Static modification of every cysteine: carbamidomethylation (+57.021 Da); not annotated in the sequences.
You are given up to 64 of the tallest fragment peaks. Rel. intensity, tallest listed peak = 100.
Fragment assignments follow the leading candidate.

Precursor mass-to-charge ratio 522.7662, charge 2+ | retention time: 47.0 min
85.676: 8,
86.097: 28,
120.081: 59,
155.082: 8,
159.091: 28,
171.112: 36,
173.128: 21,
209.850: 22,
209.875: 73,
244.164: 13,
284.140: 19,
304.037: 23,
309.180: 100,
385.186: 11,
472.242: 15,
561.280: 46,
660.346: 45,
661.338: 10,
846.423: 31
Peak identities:
y5 561.280
y6 +V 660.346
y7 +W 846.423
y8^2 +P 472.242
b3 +TPW 385.186
a2 171.112
imm(W) 159.091
What it could be:
1. TPWVGGNWK - 0.99
Elemental formula: C50H69N13O12
Calculated monoisotopic mass: 1043.5189 Da
Mass error: -1.0 ppm
Matched intensity: 36%
Cleavages seen: 4 of 8
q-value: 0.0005

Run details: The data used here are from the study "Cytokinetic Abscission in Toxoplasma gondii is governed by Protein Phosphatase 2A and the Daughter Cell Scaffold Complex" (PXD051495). Derived from Toxoplasma gondii. The proteins were cleaved with trypsin. Source instrument: Q Exactive HF.